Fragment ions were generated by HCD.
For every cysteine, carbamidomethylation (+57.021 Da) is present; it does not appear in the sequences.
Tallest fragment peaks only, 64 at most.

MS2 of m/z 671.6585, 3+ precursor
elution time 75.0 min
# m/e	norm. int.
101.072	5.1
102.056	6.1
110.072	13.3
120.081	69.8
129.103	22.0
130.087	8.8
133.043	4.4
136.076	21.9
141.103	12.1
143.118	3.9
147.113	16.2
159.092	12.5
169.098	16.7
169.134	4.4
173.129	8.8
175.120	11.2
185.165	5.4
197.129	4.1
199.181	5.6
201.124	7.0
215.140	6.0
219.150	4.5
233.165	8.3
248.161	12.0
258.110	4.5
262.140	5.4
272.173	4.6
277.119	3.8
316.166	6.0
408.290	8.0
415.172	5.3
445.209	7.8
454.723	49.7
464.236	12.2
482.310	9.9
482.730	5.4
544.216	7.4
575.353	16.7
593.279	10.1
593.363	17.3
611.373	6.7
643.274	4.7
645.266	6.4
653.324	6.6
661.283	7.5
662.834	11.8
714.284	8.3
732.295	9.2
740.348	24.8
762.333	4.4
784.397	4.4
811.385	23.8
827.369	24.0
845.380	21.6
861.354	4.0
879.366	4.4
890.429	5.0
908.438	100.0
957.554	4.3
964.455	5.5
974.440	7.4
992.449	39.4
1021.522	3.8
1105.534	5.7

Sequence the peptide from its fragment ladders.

From precursor m/z 671.6585 and charge 3+, the neutral mass comes to 2011.954 Da.

The y series goes from the C-terminus, and its starting value is water plus a proton (19.018):
y1 147.113: +128.095 = K
y2 248.161: +101.048 = T
y4 464.236: +216.075 = a mass that would fit D + T, or E + S
y5 593.279: +129.043 = E
y6 740.348: +147.069 = F
y7 811.385: +71.037 = A
y8 908.438: +97.053 = P
y9 1021.522: +113.084 = L/I
Last y -> MH+ (whole peptide): 991.44 = residues left unassigned

With a proton (1.007) as the starting point, the b ladder from the N-terminus reads:
b(n) 415.172: +414.165 = residues left unassigned
b(n) 544.216: +129.044 = E
b(n) 645.266: +101.050 = T
b(n) 732.295: +87.029 = S
b(n) 845.380: +113.085 = L/I
b(n) 992.449: +147.069 = F
b(n) 1105.534: +113.085 = L/I

So far the sequence reads [414.165]ETSLFLPAFE[216.075]TK, with masses in place of the unread parts. Read L as L or I.

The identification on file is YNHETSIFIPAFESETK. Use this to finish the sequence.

YNH accounts for the 414.165 gap (calc. 414.165).
SE accounts for the 216.075 gap (calc. 216.075).
Its calculated mass is 2011.953 Da, and the precursor gives 2011.954.

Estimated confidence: very strong
Peak assignments: {"147.113": "y1", "248.161": "y2", "464.236": "y4", "593.279": "y5", "740.348": "y6", "811.385": "y7", "908.438": "y8", "454.723": "y8 2+", "1021.522": "y9", "415.172": "b3", "544.216": "b4", "645.266": "b5", "732.295": "b6", "845.380": "b7", "992.449": "b8", "1105.534": "b9", "129.103": "y1-H2O", "130.087": "y1-NH3", "890.429": "y8-H2O", "714.284": "b6-H2O", "827.369": "b7-H2O", "974.440": "b8-H2O", "964.455": "a8", "141.103": "internal-PA-CO", "169.098": "internal-PA", "173.129": "internal-SI-CO", "201.124": "internal-SI", "277.119": "internal-FE", "316.166": "internal-PAF", "445.209": "internal-PAFE", "661.283": "internal-PAFESE", "102.056": "Imm-E", "110.072": "Imm-H", "120.081": "Imm-F", "136.076": "Imm-Y"}